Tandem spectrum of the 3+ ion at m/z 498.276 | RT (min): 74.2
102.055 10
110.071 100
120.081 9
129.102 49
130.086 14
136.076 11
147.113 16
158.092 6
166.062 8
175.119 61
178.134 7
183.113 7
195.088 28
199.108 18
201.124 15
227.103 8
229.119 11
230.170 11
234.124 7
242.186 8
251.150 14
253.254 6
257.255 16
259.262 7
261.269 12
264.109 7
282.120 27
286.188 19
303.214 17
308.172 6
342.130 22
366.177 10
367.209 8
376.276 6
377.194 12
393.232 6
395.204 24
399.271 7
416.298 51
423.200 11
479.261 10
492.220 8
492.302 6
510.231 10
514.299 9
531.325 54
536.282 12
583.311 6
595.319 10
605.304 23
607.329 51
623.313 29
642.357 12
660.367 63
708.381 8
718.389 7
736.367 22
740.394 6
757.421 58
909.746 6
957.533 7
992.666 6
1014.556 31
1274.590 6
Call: LDIHGSLPEDLKR
P(correct): 0.99
PTMs: none | Chemical formula: C65H109N19O21 | Calculated mass: 1491.8045 Da | Matched intensity: 71% | Bond coverage: 10 of 12 | Protein match: Arachidonate 5-lipoxygenase (MGAL_10B037563, A0A8B6EVT8) | Protein positions: 429-441 | Stretches of unproven order: L1-D2, I3-H4
Peak labels: 102.055 imm. E; 110.071 imm. H; 158.092 y1-17; 175.119 y1; 195.088 int. HG; 199.108 int. PE-28; 201.124 a2; 227.103 int. PE; 229.119 b2; 242.186 int. LK; 251.150 int. IH; 264.109 int. HGS-18; 282.120 int. HGS; 286.188 y2-17; 303.214 y2; 308.172 int. IHG; 342.130 int. PED; 366.177 int. DIH; 395.204 int. IHGS; 399.271 y3-17; 416.298 y3; 423.200 int. DIHG; 479.261 b4; 514.299 y4-17; 531.325 y4; 536.282 b5; 583.311 int. PEDLK; 595.319 a6; 605.304 b6-18; 623.313 b6; 642.357 y5-18; 660.367 y5; 718.389 b7-18; 740.394 y6-17; 757.421 y6; 957.533 y8; 1014.556 y9

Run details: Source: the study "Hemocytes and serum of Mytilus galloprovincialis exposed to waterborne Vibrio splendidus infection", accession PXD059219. Organism(s): Mytilus galloprovincialis. Conditions of this sample: run type: fraction series; material: hemocytes; tmt mix: 5 control and 5 Vibrio splendidus infected pools; fraction: high pH fraction 2. Digested with trypsin. The data come from LTQ Orbitrap Elite.